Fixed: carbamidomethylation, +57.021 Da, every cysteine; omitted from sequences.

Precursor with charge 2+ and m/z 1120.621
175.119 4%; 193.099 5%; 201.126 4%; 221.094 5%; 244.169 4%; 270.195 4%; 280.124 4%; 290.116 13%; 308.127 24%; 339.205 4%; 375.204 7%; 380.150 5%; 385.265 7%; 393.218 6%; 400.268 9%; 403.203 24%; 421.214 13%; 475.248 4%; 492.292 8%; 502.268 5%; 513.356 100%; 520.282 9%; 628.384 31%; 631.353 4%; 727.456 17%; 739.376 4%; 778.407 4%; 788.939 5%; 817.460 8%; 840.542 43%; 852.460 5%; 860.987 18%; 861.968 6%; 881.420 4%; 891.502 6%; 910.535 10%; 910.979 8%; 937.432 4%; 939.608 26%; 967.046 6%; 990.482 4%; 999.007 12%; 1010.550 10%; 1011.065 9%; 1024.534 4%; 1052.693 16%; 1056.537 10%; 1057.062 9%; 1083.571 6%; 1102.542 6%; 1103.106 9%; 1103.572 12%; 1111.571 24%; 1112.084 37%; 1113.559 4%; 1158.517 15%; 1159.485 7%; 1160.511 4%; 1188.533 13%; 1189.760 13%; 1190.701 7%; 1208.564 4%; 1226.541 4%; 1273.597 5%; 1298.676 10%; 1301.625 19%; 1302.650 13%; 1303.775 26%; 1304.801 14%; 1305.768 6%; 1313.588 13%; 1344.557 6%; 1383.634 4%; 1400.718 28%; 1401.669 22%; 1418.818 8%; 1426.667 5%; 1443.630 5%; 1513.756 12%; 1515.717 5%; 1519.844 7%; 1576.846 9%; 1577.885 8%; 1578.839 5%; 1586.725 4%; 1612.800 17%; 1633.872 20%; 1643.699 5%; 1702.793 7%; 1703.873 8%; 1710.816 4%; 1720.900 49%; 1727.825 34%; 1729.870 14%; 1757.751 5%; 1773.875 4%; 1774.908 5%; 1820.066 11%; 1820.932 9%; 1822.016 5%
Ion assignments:
a2	193.10
internal SL	201.13
b2	221.09
y2	244.17
internal LR	270.20
a3	280.12
b3-H2O	290.12
b3	308.13
a4	393.22
y3	400.27
b4-H2O	403.20
b4	421.21
b5-H2O	502.27
y4	513.36
b5	520.28
y5	628.38
y6	727.46
y14++	788.94
y15++	817.46
y7	840.54
y16-NH3++	852.46
y16++	860.99
b10	937.43
y8	939.61
y18++	967.05
b19++	999.01
y19++	1010.55
y9	1052.69
y20-NH3++	1083.57
prec-NH3++	1112.08
b12	1188.53
y10	1189.76
b13	1301.63
y11	1303.78
b14-NH3	1383.63
b14	1400.72
y12	1418.82
b15	1513.76
y13	1519.84
y15	1633.87
b17-NH3	1710.82
y16	1720.90
Putative peptide: GYSLVSGGTDNHLVLVDLRPK (high, 99%)
Mods: none | Theoretical neutral mass: 2239.1961 Da | Explained intensity: 59% | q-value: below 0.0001 | Source protein: Serine hydroxymethyltransferase, mitochondrial (SHMT2, P34897) | Position in protein: 369-389 | Observed mass: 2239.227 Da | Residues the ladder does not order: G1-Y2, P20-K21

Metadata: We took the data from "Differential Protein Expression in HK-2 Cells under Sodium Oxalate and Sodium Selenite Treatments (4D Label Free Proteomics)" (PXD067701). The material is from Homo sapiens. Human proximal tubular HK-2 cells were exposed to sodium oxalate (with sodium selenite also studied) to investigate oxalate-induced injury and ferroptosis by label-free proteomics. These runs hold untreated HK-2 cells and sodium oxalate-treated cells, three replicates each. Sample details: strain: HK-2; material: cells. Digestion was done with trypsin. Fragmentation was carried out by HCD, with Q Exactive as the instrument.